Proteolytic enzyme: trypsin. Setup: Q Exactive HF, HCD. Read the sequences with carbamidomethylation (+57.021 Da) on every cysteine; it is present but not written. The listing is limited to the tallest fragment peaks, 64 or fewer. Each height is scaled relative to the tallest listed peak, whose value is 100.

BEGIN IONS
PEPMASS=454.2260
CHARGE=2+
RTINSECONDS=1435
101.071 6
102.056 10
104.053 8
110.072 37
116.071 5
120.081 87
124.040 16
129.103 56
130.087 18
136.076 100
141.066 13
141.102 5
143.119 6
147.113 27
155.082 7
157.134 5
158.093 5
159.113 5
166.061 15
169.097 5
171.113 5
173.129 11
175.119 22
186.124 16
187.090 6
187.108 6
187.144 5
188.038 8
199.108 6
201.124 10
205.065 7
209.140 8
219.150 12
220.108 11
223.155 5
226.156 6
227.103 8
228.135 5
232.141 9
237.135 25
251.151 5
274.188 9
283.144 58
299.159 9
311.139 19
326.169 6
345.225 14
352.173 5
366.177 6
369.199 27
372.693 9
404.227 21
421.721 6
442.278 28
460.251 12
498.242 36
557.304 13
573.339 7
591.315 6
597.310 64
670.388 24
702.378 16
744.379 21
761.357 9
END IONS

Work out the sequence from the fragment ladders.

The precursor m/z of 454.2260 at charge 2+ translates to a neutral mass of 906.437 Da.

Reading from the C-terminal end, the y series starts at water plus a proton (19.018):
y1 175.119: +156.101 = R
y2 232.141: +57.022 = G
y3 369.199: +137.058 = H
y4 498.242: +129.043 = E
y5 597.310: +99.068 = V
y6 744.379: +147.069 = F
The last y ion falls 163.07 short of MH+, which corresponds to Y

With a calculated mass of 906.435 Da, YFVEHGR is the matched peptide.

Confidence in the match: 0.99
Peak assignments: 102.06 = imm. E | 110.07 = imm. H | 120.08 = imm. F | 136.08 = imm. Y | 158.09 = y1-NH3+ | 175.12 = y1+ | 232.14 = y2+ | 283.14 = a2+ | 299.16 = y5++ | 311.14 = b2+ | 352.17 = y3-NH3+ | 366.18 = internal VEH | 369.20 = y3+ | 372.69 = y6++ | 498.24 = y4+ | 597.31 = y5+ | 744.38 = y6+